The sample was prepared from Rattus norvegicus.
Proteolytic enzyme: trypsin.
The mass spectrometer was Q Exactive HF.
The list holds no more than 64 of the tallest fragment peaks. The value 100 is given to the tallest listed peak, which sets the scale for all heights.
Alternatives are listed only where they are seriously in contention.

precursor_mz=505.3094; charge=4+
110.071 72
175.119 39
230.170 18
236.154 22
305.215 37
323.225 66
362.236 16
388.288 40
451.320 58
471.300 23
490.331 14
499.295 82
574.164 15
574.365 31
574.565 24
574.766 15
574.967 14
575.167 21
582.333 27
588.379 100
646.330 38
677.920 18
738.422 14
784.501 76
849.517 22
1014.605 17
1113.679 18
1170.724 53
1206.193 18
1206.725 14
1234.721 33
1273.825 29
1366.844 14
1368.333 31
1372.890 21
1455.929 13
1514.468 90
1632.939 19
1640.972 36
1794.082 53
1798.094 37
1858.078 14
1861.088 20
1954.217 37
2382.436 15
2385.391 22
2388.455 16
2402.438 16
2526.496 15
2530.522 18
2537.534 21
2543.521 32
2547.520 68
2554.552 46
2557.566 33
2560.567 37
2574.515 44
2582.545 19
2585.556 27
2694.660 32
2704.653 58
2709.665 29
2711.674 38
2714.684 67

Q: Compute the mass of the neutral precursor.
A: (m/z − 1.00728) × 4 = 2017.208 Da.

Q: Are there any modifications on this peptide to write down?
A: Yes, the peptide bears a TMTpro tag on the N-terminus, oxidation on M3, a TMTpro tag on K6 and a TMTpro tag on K10.

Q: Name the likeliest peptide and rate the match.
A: [+304.2071]-GHM[+15.9949]VGK[+304.2071]PVHK[+304.2071] (prob. 99%)

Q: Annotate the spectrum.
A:
mz,ion
110.071,Imm-H
305.215,tag ion
362.236,b1
451.320,y1
471.300,a2
499.295,b2
582.333,b3-64
588.379,y2
646.330,b3
738.422,b5-64
784.501,y4
1170.724,b6-64
1206.725,a6
1234.721,b6
1273.825,y6
1366.844,b8-64
1372.890,y7
1455.929,y8-64

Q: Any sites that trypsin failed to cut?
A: No, none.